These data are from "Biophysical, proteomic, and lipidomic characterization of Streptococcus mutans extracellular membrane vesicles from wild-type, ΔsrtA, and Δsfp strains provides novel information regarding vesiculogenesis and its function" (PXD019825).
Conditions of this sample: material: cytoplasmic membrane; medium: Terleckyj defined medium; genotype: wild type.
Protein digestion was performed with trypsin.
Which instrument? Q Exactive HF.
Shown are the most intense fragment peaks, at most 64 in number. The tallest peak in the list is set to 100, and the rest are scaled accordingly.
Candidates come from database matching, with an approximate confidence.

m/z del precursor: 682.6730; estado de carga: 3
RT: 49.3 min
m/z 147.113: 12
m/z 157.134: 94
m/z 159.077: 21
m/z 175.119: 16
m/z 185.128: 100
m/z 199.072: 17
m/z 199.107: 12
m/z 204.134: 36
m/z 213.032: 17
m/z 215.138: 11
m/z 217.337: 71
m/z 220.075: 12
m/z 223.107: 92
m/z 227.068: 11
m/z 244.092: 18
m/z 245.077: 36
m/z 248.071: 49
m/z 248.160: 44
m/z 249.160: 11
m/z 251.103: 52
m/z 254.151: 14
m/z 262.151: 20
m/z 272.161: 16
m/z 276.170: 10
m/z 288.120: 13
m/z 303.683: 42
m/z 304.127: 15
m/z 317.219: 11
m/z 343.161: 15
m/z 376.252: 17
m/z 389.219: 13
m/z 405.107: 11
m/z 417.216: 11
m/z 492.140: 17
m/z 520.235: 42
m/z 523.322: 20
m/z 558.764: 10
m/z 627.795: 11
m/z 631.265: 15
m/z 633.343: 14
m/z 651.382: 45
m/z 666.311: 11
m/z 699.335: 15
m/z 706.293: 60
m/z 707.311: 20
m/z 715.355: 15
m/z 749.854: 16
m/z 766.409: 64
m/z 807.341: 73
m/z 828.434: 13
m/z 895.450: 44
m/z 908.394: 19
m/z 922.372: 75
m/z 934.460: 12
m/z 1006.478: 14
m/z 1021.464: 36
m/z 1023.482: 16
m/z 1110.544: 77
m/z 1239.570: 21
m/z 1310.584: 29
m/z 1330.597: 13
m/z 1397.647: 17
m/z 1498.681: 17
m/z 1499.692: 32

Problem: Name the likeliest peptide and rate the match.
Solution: LASYLTSAESQEN[+0.9840]QFKTK (95%)

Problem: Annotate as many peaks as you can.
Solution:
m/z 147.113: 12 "y1"
m/z 157.134: 94 "a2"
m/z 159.077: 21 "unknown"
m/z 175.119: 16 "unknown"
m/z 185.128: 100 "b2"
m/z 199.072: 17 "unknown"
m/z 199.107: 12 "unknown"
m/z 204.134: 36 "unknown"
m/z 213.032: 17 "unknown"
m/z 215.138: 11 "unknown"
m/z 217.337: 71 "unknown"
m/z 220.075: 12 "unknown"
m/z 223.107: 92 "unknown"
m/z 227.068: 11 "unknown"
m/z 244.092: 18 "unknown"
m/z 245.077: 36 "unknown"
m/z 248.071: 49 "unknown"
m/z 248.160: 44 "y2"
m/z 249.160: 11 "unknown"
m/z 251.103: 52 "unknown"
m/z 254.151: 14 "b3-H2O"
m/z 262.151: 20 "unknown"
m/z 272.161: 16 "b3"
m/z 276.170: 10 "unknown"
m/z 288.120: 13 "internal SAE"
m/z 303.683: 42 "unknown"
m/z 304.127: 15 "unknown"
m/z 317.219: 11 "unknown"
m/z 343.161: 15 "unknown"
m/z 376.252: 17 "y3"
m/z 389.219: 13 "unknown"
m/z 405.107: 11 "unknown"
m/z 417.216: 11 "b4-H2O"
m/z 492.140: 17 "unknown"
m/z 520.235: 42 "unknown"
m/z 523.322: 20 "y4"
m/z 558.764: 10 "unknown"
m/z 627.795: 11 "unknown"
m/z 631.265: 15 "unknown"
m/z 633.343: 14 "unknown"
m/z 651.382: 45 "y5"
m/z 666.311: 11 "unknown"
m/z 699.335: 15 "y12^2"
m/z 706.293: 60 "unknown"
m/z 707.311: 20 "unknown"
m/z 715.355: 15 "unknown"
m/z 749.854: 16 "y13^2"
m/z 766.409: 64 "y6"
m/z 807.341: 73 "unknown"
m/z 828.434: 13 "unknown"
m/z 895.450: 44 "y7"
m/z 908.394: 19 "unknown"
m/z 922.372: 75 "unknown"
m/z 934.460: 12 "unknown"
m/z 1006.478: 14 "y8-NH3"
m/z 1021.464: 36 "unknown"
m/z 1023.482: 16 "b10"
m/z 1110.544: 77 "y9"
m/z 1239.570: 21 "y10"
m/z 1310.584: 29 "unknown"
m/z 1330.597: 13 "unknown"
m/z 1397.647: 17 "y12"
m/z 1498.681: 17 "y13"
m/z 1499.692: 32 "unknown"

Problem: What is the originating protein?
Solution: Maltose/maltodextrin ABC transporter, sugar-binding protein MalX (malX, Q8DT28), residues 314 to 331.

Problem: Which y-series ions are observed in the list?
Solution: y1, y2, y3, y4, y5, y6, y7, y9, y10, y12 and y13.